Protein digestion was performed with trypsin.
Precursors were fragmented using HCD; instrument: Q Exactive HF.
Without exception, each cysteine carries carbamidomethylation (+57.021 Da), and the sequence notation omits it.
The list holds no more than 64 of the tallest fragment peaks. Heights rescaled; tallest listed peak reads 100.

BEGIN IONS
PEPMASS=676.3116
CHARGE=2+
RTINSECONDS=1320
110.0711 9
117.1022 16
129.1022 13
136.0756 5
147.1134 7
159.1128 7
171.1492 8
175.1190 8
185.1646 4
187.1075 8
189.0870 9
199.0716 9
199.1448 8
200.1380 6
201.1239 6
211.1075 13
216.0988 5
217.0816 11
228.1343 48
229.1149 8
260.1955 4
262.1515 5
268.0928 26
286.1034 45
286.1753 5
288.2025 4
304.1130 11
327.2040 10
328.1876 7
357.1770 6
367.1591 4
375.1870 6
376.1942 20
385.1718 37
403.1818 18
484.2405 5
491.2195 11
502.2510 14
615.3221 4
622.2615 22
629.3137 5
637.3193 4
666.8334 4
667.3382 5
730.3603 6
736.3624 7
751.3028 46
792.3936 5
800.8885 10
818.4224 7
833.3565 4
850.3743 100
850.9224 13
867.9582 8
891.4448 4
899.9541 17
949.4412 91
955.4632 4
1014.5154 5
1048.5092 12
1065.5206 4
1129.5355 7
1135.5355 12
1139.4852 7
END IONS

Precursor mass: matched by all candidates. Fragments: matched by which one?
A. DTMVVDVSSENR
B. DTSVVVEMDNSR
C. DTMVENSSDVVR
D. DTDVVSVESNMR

B

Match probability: 0.99
Marked peaks:
159.1128  int(SV-CO)
171.1492  int(VV-CO)
175.1190  y(1)
187.1075  int(SV)
189.0870  a(2)
199.0716  b(2)-H2O
199.1448  int(VV)
217.0816  b(2)
262.1515  y(2)
286.1034  b(3)-H2O
286.1753  int(SVV)
304.1130  b(3)
328.1876  int(VVE)
375.1870  a(4)
376.1942  y(3)
385.1718  b(4)-H2O
403.1818  b(4)
484.2405  b(5)-H2O
491.2195  y(4)
502.2510  b(5)
622.2615  y(5)
730.3603  b(7)
751.3028  y(6)
850.3743  y(7)
949.4412  y(8)
1048.5092  y(9)
1135.5355  y(10)